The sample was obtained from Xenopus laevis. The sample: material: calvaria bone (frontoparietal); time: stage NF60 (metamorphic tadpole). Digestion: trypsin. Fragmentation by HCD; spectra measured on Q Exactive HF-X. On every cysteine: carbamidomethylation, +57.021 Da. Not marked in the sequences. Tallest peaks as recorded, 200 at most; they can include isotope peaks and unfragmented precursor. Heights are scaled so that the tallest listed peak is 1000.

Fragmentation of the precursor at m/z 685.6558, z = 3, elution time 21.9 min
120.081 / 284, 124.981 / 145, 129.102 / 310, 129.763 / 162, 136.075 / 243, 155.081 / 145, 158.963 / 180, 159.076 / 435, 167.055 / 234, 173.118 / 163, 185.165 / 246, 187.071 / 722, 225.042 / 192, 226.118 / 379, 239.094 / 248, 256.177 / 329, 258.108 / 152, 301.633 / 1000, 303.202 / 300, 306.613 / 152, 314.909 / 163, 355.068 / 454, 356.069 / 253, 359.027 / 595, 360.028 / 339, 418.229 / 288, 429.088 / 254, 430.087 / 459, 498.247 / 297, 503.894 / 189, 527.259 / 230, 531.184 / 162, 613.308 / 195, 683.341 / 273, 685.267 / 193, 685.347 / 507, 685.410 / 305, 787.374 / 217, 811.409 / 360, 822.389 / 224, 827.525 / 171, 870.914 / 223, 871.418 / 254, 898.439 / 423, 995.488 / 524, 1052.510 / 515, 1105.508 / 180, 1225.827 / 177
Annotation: 303.202 [y3]; 418.229 [y4]; 683.341 [y7]; 811.409 [y9]; 898.439 [y10]; 995.488 [y11]; 498.247 [y11²⁺]; 1052.510 [y12]; 822.389 [y19²⁺]; 870.914 [y20²⁺]; 187.071 [b2]; 258.108 [b3]; 129.102 [y1-H2O]; 159.076 [a2]; 226.118 [int AGP]; 120.081 [imm F]; 871.418 [y20²⁺ M+1]
Likeliest peptide: GEAGPAGSTGFAGPSGAAGHN(+0.98)GVK
Conf.: fairly confident
Not ruled out: none close
Calculated mass: 2053.9453 Da | Precursor error: +0.1 ppm | Intensity explained: 41% | Backbone bonds with an ion: 11 of 23 | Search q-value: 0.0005